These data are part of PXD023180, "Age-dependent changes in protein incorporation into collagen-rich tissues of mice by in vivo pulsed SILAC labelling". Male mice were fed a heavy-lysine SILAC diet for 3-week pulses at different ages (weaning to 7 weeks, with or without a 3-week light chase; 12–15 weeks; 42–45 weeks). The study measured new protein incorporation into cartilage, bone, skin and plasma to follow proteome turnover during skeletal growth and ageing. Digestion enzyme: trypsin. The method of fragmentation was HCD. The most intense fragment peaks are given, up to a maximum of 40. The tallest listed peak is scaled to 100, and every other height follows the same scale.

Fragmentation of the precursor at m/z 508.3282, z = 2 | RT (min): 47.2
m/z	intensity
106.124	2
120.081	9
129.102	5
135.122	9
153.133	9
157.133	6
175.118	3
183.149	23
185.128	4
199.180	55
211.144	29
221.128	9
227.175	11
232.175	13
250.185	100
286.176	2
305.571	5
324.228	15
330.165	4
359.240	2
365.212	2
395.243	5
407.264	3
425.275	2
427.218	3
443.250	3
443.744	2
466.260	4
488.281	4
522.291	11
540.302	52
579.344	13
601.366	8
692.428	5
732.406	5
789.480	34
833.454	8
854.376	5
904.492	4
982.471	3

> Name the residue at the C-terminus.
The residue is lysine (K).

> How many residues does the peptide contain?
Residues: 9.

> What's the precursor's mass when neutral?
Subtract 1.00728 from the m/z and multiply the result by 2: 1014.642 Da.

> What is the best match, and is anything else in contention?
IIPLLTDPK(+6)
Probability correct: 0.99
Alternative assignments: none

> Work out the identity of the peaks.
- 135.12: y(1)-H2O
- 153.13: y(1)
- 183.15: int(IP-CO)
- 199.18: a(2)
- 211.14: int(IP)
- 227.18: b(2)
- 232.18: y(2)-H2O
- 250.19: y(2)
- 324.23: b(3)
- 330.17: int(LTD)
- 365.21: y(3)
- 395.24: y(7)(2+)
- 425.28: int(PLLT)
- 427.22: int(LTDP)
- 443.25: int(LLTD)
- 466.26: y(4)
- 540.30: int(PLLTD)
- 579.34: y(5)
- 692.43: y(6)
- 789.48: y(7)

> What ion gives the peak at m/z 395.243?
The identity of the m/z 395.243 peak is y(7)(2+): the last 7 residues (PLLTDPK), charge 2+.

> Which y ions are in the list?
y1, y2, y3, y4, y5, y6 and y7.

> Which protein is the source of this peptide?
Epoxide hydrolase 1 (Ephx1, Q9D379), residues 160 to 168.